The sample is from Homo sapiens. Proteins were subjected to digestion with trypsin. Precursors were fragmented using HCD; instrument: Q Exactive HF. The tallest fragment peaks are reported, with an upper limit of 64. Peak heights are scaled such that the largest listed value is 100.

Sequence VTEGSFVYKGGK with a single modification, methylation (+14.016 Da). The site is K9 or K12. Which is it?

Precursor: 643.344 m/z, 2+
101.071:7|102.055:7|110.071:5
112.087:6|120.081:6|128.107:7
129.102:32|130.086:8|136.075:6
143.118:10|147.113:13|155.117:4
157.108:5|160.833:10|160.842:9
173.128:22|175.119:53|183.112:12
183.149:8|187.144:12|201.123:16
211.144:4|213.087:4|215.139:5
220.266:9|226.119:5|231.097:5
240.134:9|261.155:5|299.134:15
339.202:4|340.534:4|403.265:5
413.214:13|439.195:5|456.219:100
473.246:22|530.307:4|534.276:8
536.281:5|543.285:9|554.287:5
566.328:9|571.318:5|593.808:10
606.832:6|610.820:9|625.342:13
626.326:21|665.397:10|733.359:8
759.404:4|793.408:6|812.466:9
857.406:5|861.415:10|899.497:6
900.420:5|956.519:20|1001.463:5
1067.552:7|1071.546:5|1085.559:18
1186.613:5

site: K9 | peptide: VTEGSFVYK[Methyl]GGK. For y1 at 147.113 and y3 at 261.155, K9 gives a match and placement on K12 gives none.

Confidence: 0.90
Fragment ions: 102.055 = immonium E; 120.081 = immonium F; 129.102 = y1-H2O; 130.086 = y1-NH3; 136.075 = immonium Y; 147.113 = y1; 173.128 = a2; 183.112 = b2-H2O; 201.123 = b2; 261.155 = y3; 403.265 = y4; 534.276 = y10-H2O 2+; 543.285 = y10 2+; 566.328 = y5; 593.808 = y11 2+; 665.397 = y6; 812.466 = y7; 899.497 = y8; 956.519 = y9; 1067.552 = y10-H2O; 1085.559 = y10; 1186.613 = y11